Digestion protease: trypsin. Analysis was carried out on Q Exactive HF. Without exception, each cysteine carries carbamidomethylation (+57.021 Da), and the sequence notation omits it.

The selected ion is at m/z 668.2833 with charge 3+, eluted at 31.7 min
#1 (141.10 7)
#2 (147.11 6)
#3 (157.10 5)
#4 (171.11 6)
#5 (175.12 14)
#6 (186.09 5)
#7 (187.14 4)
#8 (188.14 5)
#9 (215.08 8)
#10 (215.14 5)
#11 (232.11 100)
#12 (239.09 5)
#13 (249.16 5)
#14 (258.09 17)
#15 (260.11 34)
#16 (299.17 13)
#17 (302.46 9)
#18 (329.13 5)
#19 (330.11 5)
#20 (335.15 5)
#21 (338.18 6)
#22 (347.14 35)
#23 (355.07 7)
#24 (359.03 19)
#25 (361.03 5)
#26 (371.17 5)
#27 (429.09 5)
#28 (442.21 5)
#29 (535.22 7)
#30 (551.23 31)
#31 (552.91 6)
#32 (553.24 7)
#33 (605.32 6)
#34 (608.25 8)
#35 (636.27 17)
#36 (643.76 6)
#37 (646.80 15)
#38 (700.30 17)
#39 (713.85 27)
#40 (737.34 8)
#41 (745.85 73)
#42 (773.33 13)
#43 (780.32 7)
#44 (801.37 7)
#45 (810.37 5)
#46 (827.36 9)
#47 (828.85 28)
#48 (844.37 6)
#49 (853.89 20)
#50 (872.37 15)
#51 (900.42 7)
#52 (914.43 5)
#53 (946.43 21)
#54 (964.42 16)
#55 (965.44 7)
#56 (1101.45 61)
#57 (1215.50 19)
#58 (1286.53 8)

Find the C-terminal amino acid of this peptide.
Arginine, written R.

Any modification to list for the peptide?
No modification to report.

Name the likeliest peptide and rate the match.
CVSPCLANPCAHTAECR (0.99)

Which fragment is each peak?
175.12 y1 | 186.09 int AN | 232.11 a2 | 258.09 int PC | 260.11 b2 | 299.17 int LAN | 329.13 b3-H2O | 335.15 y2 | 347.14 b3 | 371.17 int PCL | 442.21 int PCLA | 535.22 y4 | 551.23 y9++ | 608.25 y10++ | 636.27 y5 | 643.76 y11++ | 700.30 y12++ | 773.33 y6 | 780.32 y13++ | 828.85 y14++ | 844.37 y7 | 872.37 y15++ | 1101.45 y9 | 1215.50 y10 | 1286.53 y11

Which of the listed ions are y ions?
y1, y2, y4, y5, y6, y7, y9, y10, y11, y12, y13, y14 and y15.

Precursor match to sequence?
The deviation from the calculated m/z of 668.2832 is +0.2 ppm.

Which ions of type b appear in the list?
b2 and b3.

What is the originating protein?
Dumpy (A0A7M7QVF9), residues 14564 to 14580.